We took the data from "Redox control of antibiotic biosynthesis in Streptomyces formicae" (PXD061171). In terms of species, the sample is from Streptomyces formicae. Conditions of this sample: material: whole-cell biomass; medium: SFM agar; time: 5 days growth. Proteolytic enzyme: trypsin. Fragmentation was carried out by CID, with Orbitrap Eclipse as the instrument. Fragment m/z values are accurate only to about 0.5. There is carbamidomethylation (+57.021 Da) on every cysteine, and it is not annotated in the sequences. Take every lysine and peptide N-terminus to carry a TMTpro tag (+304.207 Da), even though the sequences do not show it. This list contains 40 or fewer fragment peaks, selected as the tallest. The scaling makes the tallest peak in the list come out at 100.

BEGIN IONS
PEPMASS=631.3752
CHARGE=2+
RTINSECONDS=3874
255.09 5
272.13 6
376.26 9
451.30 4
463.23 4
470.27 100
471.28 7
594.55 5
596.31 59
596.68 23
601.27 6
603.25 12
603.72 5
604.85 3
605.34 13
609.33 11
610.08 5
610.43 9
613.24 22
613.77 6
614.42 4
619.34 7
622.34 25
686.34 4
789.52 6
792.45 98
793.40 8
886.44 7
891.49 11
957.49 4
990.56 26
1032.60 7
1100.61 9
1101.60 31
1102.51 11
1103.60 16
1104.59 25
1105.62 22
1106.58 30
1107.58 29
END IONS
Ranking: {"ASLTDVVPR": "secure"}
Modified residues: only the fixed ones; Chemical formula: C49[13C]7H97N13[15N]2O17; Calculated mass: 1260.7362 Da; Mass error: -0.3 ppm; Share of listed intensity explained: 45%; Backbone bonds with an ion: 6 of 8; Protein: non-specific serine/threonine protein kinase (KY5_4862, A0A291QDJ8); Residues: 446-454
Assigned peaks: y2 = 272.13; y4 = 470.27; y6 = 686.34; y8 = 886.44; b1 = 376.26; b2 = 463.23; b5 = 792.45; b6 = 891.49; b7 = 990.56; y2-17 = 255.09; p-18^2 = 622.34; y4 13C = 471.28; b5 13C = 793.40